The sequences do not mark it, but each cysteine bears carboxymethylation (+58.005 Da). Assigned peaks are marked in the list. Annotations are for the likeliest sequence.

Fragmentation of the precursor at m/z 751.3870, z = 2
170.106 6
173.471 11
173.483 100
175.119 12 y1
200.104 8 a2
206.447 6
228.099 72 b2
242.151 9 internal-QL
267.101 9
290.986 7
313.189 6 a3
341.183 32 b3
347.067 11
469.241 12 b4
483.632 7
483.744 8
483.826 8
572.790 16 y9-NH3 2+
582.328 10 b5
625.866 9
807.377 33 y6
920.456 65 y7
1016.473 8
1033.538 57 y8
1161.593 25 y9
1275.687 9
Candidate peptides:
1. (fo)-AQLQILCDDLKR (prob. 85%)
Theoretical neutral mass: 1500.7606 Da | Share of listed intensity explained: 64% | Bonds covered: 6 of 11 | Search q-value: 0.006

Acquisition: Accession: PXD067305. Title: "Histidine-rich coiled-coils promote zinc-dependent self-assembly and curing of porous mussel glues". Material from Mytilus edulis was analysed. Protein cleavage by trypsin. Acquired on Orbitrap Fusion.